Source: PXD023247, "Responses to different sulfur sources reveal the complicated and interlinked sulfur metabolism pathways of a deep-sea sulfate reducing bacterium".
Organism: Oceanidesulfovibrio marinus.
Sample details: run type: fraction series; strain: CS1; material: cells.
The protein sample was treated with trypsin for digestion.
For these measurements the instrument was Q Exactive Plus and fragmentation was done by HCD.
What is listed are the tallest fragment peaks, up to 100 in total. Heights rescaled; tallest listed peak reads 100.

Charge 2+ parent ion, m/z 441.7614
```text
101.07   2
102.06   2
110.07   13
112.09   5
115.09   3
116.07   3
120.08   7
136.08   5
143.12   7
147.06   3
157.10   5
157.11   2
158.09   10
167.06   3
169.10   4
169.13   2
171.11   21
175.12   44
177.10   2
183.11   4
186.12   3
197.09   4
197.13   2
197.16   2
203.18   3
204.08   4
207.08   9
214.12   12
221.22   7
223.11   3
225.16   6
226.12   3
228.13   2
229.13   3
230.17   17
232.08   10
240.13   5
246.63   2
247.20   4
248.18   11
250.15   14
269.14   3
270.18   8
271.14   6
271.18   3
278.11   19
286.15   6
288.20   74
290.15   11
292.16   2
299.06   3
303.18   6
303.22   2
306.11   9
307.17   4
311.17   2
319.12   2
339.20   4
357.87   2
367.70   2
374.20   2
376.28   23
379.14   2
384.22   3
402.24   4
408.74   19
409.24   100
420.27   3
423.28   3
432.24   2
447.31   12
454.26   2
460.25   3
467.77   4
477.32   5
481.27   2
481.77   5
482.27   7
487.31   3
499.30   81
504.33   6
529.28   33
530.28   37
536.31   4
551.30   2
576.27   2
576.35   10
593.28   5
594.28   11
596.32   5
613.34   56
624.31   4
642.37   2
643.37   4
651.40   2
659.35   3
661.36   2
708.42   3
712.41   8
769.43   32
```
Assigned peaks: 175.12 y1+ +R; 303.18 y2+ +Q; 402.24 y3+ +V; 499.30 y4+ +P; 250.15 y4++; 613.34 y5+ +N; 307.17 y5++; 712.41 y6+ +V; 769.43 y7+ +G; 171.11 b2+ +LG; 270.18 b3+ +V; 384.22 b4+ +N; 157.11 y1-H2O+; 158.09 y1-NH3+; 286.15 y2-NH3+; 482.27 y4-NH3+; 596.32 y5-NH3+; 143.12 a2+; 271.14 int GVN; 311.17 int VNP; 101.07 immonium Q; 112.09 immonium R-NH3
First choice: LGVNPVQR - confident, 99%
Mods: none
Theoretical neutral mass: 881.5083 Da
Cleavages seen: 7 of 7
Order taken from the database: none